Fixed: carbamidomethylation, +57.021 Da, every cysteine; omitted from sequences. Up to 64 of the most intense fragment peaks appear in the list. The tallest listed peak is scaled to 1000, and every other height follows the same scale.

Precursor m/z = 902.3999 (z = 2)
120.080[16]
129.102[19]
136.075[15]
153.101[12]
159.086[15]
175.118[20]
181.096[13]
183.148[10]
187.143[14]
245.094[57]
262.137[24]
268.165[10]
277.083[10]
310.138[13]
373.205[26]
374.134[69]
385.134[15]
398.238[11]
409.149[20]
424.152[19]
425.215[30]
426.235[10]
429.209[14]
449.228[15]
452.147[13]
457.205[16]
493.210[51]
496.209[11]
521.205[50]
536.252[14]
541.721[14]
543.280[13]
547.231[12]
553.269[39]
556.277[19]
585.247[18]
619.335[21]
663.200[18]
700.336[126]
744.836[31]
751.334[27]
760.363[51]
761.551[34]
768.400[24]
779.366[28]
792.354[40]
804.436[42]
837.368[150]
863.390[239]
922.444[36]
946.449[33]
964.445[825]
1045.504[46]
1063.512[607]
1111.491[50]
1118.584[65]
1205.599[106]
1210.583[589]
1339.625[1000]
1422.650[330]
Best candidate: GYPM[Oxidation]EFVTYFQYSR, 99%
Formula: C85H114N18O24S; Cleavages seen: 10 of 13; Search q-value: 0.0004; Neutral mass: 1802.785 Da
Assigned peaks: {"imm F": 120.080, "imm Y": 136.075, "y1+": 175.118, "int. PM[Oxidation]": 245.094, "int. M[Oxidation]E": 277.083, "int. PM[Oxidation]E": 374.134, "int. M[Oxidation]EF": 424.152, "y3+": 425.215, "int. PM[Oxidation]EF": 521.205, "y4+": 553.269, "y5+": 700.336, "y12-CH4SO++": 760.363, "y12++": 792.354, "y6+": 863.390, "y7+": 964.445, "y8-H2O+": 1045.504, "y8+": 1063.512, "y9+": 1210.583, "y10+": 1339.625, "y11-CH4SO+": 1422.650}

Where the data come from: Biological source: Polytomella sp. SAG 198.80. Sample conditions: strain: SAG 198.80; material: cells; medium: HAP medium with acetate (1 gC/L); time: exponential growth phase. Enzymatic digestion was performed using trypsin. Data acquired on Q Exactive HF.